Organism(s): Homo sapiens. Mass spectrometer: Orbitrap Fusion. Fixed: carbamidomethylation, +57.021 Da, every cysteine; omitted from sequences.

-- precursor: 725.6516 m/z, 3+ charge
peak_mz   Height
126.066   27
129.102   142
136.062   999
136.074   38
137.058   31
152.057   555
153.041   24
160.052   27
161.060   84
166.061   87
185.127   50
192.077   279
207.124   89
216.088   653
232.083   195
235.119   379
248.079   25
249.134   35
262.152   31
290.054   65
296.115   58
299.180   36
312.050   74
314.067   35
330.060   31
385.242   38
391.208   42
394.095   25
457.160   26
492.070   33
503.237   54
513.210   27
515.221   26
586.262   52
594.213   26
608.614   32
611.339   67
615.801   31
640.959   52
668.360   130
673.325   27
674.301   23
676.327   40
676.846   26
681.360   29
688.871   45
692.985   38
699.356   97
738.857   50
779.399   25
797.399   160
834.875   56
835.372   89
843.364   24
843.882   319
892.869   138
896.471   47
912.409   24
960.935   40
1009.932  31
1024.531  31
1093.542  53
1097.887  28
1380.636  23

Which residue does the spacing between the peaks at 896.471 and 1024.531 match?
The match is glutamine (Q): gap 128.060, residue mass 128.059.

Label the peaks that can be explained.
mz,ion
185.127,y1
385.242,y3
611.339,y5
668.360,y6
797.399,y7
896.471,y8
1024.531,y9
892.869,y15 2+
1009.932,y17 2+
391.208,b4
249.134,y4-NH3 2+
779.399,y7-H2O
1093.542,y10-H3PO4
615.801,y11-H3PO4 2+
673.325,y12-H3PO4 2+
843.882,y15-H3PO4 2+
912.409,y16-H3PO4 2+
960.935,y17-H3PO4 2+
129.102,a2
692.985,precursor-H3PO4 3+
457.160,int(PEDD)
594.213,int(PEDDH)

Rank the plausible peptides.
GVPHPEDDHS(+79.97)QVEGPESLR(+10.01) 0.99

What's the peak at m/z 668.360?
The signal at m/z 668.360 is annotated y6: the last 6 residues (GPESLR), charge 1+.

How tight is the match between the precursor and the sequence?
Theoretical m/z 725.6508; mass error +1.1 ppm.

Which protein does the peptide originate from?
Pyridoxal-dependent decarboxylase domain-containing protein 1 (PDXDC1, Q6P996), residues 770 to 788.

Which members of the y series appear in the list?
y1, y3, y5, y6, y7, y8, y9, y15 and y17.